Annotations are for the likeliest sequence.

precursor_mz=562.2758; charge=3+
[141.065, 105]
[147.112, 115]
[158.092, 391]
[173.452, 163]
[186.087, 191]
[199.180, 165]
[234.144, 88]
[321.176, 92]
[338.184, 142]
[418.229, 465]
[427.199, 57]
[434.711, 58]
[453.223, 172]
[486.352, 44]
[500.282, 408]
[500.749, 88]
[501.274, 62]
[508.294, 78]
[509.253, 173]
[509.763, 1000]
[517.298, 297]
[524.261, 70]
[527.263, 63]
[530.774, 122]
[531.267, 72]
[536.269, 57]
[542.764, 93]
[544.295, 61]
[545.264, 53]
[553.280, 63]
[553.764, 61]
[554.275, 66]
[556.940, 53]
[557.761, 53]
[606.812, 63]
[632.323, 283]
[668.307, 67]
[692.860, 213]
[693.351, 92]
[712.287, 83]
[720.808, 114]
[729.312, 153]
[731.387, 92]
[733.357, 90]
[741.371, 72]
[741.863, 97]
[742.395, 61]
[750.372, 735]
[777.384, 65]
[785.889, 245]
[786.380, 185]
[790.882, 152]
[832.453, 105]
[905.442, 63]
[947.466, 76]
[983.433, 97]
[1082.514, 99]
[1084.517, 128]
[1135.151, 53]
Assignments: 147.112 = y1 | 234.144 = y2 | 321.176 = y3 | 418.229 = y4 | 517.298 = y5 | 632.323 = y6 | 731.387 = y7 | 947.466 = y9 | 1084.517 = y10 | 542.764 = y10^2+ | 606.812 = y11^2+ | 692.860 = y13^2+ | 750.372 = y14^2+ | 785.889 = y15^2+ | 524.261 = y15^3+ | 186.087 = b2 | 427.199 = b8^2+ | 741.371 = y14-H2O^2+ | 741.863 = y14-NH3^2+ | 777.384 = y15-NH3^2+ | 158.092 = a2
Sequence: NAN(deam)TAKHDTVDVPSSK
Estimated probability: 98%
Elemental formula: C69H113N21O28 | Calculated monoisotopic mass: 1683.8064 Da | Mass error: -0.5 ppm | Explained intensity: 45%

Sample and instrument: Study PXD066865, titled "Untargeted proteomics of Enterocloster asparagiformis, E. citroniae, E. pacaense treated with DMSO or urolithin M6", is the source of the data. Anaerobic cultures treated 4 h with 50 µM urolithin M6 or DMSO; cells pelleted, PBS-washed, sonicated in Tris/NaCl lysis buffer with protease inhibitors; soluble proteins analysed by untargeted LC-MS/MS on an Orbitrap Fusion. Sample conditions: material: cell lysate; treatment: vehicle (DMSO); time: 4 h. The digestion used trypsin. MS instrument: Orbitrap Fusion.